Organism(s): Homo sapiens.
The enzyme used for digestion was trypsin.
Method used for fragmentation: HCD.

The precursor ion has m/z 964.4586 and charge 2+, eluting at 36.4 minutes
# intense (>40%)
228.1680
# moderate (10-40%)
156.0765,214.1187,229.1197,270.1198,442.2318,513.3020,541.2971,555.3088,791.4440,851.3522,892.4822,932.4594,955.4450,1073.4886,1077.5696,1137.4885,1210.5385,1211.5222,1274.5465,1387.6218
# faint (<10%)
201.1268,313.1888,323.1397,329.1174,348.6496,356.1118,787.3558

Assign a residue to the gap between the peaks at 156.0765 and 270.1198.
The difference is 114.0433, which corresponds to asparagine (N), residue mass 114.0429.

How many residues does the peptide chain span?
17 residues long.

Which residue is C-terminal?
It is histidine (H).

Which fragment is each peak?
156.0765 y1 +H | 270.1198 y2 +N | 851.3522 y7 | 1137.4885 y10 +TAN | 1274.5465 y11 +H | 1387.6218 y12 +I | 229.1197 b2 +VE | 442.2318 b4 +VN | 541.2971 b5 +V | 791.4440 b7 +IH | 892.4822 b8 +T | 1077.5696 b10 +AN | 787.3558 y7-CH4SO | 1210.5385 y11-CH4SO | 201.1268 a2 | 513.3020 a5 | 932.4594 p-CH4SO++ | 955.4450 p-H2O++ | 214.1187 int VN | 313.1888 int VNV

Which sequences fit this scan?
VEVNVIHTANPM(+15.99)EHANH, 0.85; or VEVNVIHTANP(+15.99)MEHANH, 0.10
The fragments leave the site open.

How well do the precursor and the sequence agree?
Using the theoretical m/z of 964.4576, one obtains an error of +1.0 ppm.

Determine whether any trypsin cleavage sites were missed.
There are none.

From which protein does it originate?
Calsyntenin-1 (CLSTN1, O94985), residues 808 to 824.

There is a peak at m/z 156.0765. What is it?
Peak m/z 156.0765 -> y1: the last residue (H), charge 1+.